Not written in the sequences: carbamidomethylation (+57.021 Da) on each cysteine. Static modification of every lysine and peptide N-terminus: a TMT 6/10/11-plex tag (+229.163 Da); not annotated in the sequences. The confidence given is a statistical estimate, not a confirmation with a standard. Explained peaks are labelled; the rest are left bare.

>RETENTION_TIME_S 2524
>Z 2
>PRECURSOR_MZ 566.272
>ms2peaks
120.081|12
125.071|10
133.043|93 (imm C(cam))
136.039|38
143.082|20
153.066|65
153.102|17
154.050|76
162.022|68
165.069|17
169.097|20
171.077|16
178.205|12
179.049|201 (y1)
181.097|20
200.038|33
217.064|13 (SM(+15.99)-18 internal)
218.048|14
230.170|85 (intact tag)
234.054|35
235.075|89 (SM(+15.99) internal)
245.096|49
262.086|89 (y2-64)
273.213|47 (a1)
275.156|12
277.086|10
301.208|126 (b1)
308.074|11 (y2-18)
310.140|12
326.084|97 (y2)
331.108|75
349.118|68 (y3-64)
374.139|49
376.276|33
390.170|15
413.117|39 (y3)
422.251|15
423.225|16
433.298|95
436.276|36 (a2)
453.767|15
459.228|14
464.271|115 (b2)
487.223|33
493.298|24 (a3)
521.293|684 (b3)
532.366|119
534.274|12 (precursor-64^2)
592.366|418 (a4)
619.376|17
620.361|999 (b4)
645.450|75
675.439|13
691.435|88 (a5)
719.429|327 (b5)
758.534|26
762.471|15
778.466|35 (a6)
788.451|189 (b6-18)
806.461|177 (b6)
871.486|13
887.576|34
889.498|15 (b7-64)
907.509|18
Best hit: AYGVVSM(+15.99)C - near certain, 99%
Formula: C45[13C]4H79N10[15N]O15S2
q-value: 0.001
Neutral mass: 1130.529 Da
Specificity: one end was not made by the enzyme

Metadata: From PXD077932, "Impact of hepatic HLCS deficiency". This one is from Mus musculus. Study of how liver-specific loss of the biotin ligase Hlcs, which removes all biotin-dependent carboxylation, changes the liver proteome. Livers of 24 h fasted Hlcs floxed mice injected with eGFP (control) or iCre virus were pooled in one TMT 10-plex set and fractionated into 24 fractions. Sample conditions: run type: fraction series; material: liver; genotype: Hlcs floxed; time: 24 h fasted; tmt mix: eGFP-injected control and iCre-injected Hlcs liver knockout; fraction: 16. Cleaved with trypsin. Instrument = Orbitrap Fusion Lumos; fragmentation = HCD.